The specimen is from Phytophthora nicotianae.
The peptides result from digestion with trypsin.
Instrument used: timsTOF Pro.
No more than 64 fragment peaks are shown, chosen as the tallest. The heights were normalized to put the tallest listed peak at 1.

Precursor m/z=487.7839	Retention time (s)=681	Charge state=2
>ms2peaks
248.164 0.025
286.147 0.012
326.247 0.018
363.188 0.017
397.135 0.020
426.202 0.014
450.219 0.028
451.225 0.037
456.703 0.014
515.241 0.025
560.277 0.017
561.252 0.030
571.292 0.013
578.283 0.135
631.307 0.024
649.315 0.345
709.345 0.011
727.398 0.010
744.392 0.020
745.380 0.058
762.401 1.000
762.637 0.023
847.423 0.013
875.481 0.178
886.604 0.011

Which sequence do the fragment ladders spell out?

At charge 2+, a precursor m/z of 487.7839 gives a neutral mass of 973.553 Da.

y-ion series, C-terminus onward, starting at 19.018 (water plus a proton):
y2 248.164: +229.146 = a gap that fits K + T (order open)
y3 363.188: +115.024 = D
y4 450.219: +87.031 = S
y5 578.283: +128.064 = Q
y6 649.315: +71.032 = A
y7 762.401: +113.086 = L/I
y8 875.481: +113.080 = L/I
Gap from the last y ion to MH+: 99.08 = V

b ions in order from the N-terminus, measured from a proton (1.007):
b ion 326.247: +325.240 = a stretch that the mass alone does not identify
b ion 727.398: +401.151 = a stretch that the mass alone does not identify
Difference between MH+ less water and the last b ion: 229.15 = a gap that fits K + T (order open)

Reading, N- to C-terminus: VLLAQSD<gap 229.146> (unresolved stretches are given as masses). Mass does not tell L from I, so L stands for either.

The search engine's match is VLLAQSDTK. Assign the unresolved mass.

Gap 229.146 -> TK (229.143)
Peptide mass: 973.544 Da (calculated).

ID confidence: 99%
Peak labels:
248.164 y(2)
326.247 b(3)
363.188 y(3)
450.219 y(4)
560.277 y(5)-18
561.252 y(5)-17
578.283 y(5)
631.307 y(6)-18
649.315 y(6)
727.398 b(7)
744.392 y(7)-18
745.380 y(7)-17
762.401 y(7)
875.481 y(8)